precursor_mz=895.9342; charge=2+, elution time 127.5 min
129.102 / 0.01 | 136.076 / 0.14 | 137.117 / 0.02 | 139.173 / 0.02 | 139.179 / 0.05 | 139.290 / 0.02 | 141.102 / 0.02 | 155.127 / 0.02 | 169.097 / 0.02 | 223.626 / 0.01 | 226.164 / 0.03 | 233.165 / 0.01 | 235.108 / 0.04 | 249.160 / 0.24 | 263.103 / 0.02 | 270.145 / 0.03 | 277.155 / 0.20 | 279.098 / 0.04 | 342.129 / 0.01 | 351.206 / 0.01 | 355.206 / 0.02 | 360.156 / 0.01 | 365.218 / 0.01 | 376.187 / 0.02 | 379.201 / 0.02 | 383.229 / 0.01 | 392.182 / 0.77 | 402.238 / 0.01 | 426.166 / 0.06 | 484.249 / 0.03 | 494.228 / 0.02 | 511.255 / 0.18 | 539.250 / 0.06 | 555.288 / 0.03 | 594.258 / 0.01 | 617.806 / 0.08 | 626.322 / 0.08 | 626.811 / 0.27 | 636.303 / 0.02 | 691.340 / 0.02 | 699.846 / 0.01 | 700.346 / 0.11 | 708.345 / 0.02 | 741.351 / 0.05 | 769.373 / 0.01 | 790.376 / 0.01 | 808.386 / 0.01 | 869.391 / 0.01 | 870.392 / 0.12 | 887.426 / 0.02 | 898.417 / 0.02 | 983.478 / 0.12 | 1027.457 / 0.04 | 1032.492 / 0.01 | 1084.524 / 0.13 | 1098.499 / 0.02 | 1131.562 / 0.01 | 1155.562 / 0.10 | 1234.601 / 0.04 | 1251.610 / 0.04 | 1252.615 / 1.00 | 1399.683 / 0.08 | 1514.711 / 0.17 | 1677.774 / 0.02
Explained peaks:
imm. Y 136.076
y1-H2O 137.117
internal PA-CO 141.102
y1 155.127
internal PA 169.097
y2 226.164
internal DF-CO 235.108
a2 249.160
internal DF 263.103
internal PAT 270.145
b2 277.155
internal YD 279.098
y3 355.206
internal DFP 360.156
internal PATL 383.229
b3 392.182
internal YDF 426.166
y4 484.249
a4 511.255
b4 539.250
y5 555.288
y12-H2O++ 617.806
y6 626.322
y12++ 626.811
b5 636.303
y13-H2O++ 691.340
y13++ 700.346
y7 741.351
b7-H2O 790.376
b7 808.386
y8 870.392
precursor-NH3++ 887.426
y9 983.478
y10 1084.524
y11 1155.562
y12-H2O 1234.601
y12 1252.615
y13 1399.683
y14 1514.711
y15 1677.774
Proposed sequence: IYDFPATLEDAAEEAK[Label:13C(6)15N(2)], 99%
Monoisotopic mass: 1789.8502 Da; Error: +2.1 ppm; Share of listed intensity explained: 91%; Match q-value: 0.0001; Source protein: Protein peanut (pnut, P40797); Protein's organism: Drosophila melanogaster; Order not fixed by the main ion series: none

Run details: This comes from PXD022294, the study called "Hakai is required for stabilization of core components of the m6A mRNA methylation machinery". The sample is from Drosophila melanogaster. Recorded for this sample: strain: S2R+; material: cells; silac mix: Hakai knockdown (heavy) vs lacZ control knockdown (light), forward. Digested with trypsin. Spectra from Q Exactive Plus, fragmentation method HCD.